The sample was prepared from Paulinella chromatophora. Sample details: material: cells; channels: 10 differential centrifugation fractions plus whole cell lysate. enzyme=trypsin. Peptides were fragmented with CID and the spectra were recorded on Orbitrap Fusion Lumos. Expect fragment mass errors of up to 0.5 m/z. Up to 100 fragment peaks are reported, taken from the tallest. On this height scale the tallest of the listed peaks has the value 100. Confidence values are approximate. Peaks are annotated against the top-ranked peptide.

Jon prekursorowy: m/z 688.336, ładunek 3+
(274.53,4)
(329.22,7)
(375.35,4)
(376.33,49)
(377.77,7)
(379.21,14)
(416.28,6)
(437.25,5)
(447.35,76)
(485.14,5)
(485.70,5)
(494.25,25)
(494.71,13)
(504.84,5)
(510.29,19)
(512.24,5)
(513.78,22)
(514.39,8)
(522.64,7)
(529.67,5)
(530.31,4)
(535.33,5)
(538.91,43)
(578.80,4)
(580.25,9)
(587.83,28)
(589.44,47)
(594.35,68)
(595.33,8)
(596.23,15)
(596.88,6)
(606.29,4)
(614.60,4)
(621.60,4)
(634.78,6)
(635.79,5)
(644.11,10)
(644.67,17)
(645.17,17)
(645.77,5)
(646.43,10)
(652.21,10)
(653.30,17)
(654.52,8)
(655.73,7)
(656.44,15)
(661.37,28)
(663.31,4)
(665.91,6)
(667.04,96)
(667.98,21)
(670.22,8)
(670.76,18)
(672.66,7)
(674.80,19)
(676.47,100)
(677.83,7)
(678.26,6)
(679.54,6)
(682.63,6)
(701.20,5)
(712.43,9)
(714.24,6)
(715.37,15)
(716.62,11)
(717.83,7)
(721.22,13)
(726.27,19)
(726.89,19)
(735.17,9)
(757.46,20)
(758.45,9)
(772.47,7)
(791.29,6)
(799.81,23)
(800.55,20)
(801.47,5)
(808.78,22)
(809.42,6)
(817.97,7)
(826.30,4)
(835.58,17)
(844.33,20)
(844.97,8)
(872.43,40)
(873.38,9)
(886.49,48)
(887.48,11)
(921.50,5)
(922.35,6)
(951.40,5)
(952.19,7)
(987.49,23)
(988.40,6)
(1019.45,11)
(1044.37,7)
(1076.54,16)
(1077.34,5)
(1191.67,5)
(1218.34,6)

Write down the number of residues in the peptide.
A total of 16 residues.

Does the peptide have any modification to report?
Yes, the peptide carries a TMT 6/10/11-plex tag on the N-terminus, oxidation on M11, oxidation on M14 and a TMT 6/10/11-plex tag on K16.

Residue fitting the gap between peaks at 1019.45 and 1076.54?
For a gap of 57.09, the match is glycine (G), with residue mass 57.02.

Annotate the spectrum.
376.33 is y1 | 447.35 is y2 | 594.35 is y3 | 757.46 is y4 | 379.21 is y4++ | 872.43 is y5 | 1019.45 is y6 | 510.29 is y6++ | 1076.54 is y7 | 538.91 is y7++ | 589.44 is y8++ | 646.43 is y9++ | 674.80 is y10++ | 329.22 is b1 | 416.28 is b2 | 530.31 is b4 | 715.37 is b6 | 772.47 is b7 | 886.49 is b8 | 987.49 is b9 | 494.25 is b9++ | 1191.67 is b11 | 596.23 is b11++ | 808.78 is b14++ | 844.33 is b15++ | 580.25 is y8-H2O++ | 513.78 is b10-H2O++ | 835.58 is b15-H2O++ | 595.33 is y3 M+1 | 758.45 is y4 M+1 | 873.38 is y5 M+1 | 887.48 is b8 M+1 | 988.40 is b9 M+1 | 1077.34 is y7 M+1

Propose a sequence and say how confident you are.
[+229.1629]-VSGGNAGNTGM[+15.9949]DYM[+15.9949]AK[+229.1629]
Confidence in the match: high

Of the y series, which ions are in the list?
y1, y2, y3, y4, y5, y6, y7, y8, y9 and y10.

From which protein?
Phycobilisome rod-core linker polypeptide cpcG (L-RC 28.5) (cpcG, B1X560), residues 230 to 245.

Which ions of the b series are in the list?
b1, b2, b4, b6, b7, b8, b9, b11, b14 and b15.

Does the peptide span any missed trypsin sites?
No site was missed.